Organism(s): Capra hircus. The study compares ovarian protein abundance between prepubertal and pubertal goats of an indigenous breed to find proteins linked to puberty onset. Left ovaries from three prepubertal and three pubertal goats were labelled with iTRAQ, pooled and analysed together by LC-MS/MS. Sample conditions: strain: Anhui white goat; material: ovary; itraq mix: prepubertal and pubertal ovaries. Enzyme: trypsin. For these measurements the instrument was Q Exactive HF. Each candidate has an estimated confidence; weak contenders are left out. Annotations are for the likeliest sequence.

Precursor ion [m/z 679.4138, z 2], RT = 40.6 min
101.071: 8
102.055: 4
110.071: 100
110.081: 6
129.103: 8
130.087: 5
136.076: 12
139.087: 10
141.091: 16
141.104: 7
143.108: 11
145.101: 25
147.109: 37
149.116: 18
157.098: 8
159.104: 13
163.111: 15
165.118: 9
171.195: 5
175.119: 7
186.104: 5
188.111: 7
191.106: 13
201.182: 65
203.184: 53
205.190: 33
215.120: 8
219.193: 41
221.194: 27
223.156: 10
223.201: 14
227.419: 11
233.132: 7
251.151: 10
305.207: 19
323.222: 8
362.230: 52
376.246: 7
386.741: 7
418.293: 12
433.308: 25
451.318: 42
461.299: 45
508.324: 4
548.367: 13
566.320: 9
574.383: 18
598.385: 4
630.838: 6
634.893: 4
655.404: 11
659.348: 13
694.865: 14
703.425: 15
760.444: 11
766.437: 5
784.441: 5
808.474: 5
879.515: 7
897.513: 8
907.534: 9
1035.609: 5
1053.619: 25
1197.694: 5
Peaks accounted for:
451.318	y1 +K[+304.2054]
598.385	y2 +F
655.404	y3 +G
784.441	y4 +E
897.513	y5 +L
362.230	b1 +[+304.2054]-G
461.299	b2 +V
574.383	b3 +L
703.425	b4 +E
760.444	b5 +G
766.437	y4-H2O
879.515	y5-H2O
433.308	a2
102.055	imm E
Sequence: [+304.2054]-GVLEGFK[+304.2054]
How sure: 0.99
Modified residues: an iTRAQ 8-plex tag on the N-terminus and an iTRAQ 8-plex tag on K7
Chemical formula: C49[13C]14H104N14[15N]2O16
Mass error: -7.1 ppm
Matched intensity: 24%
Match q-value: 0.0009
Source protein: Transforming acidic coiled-coil containing protein 1 (TACC1, A0A8C2Y323)
Residues: 692-698
Observed mass: 1356.813 Da
Order taken from the database: none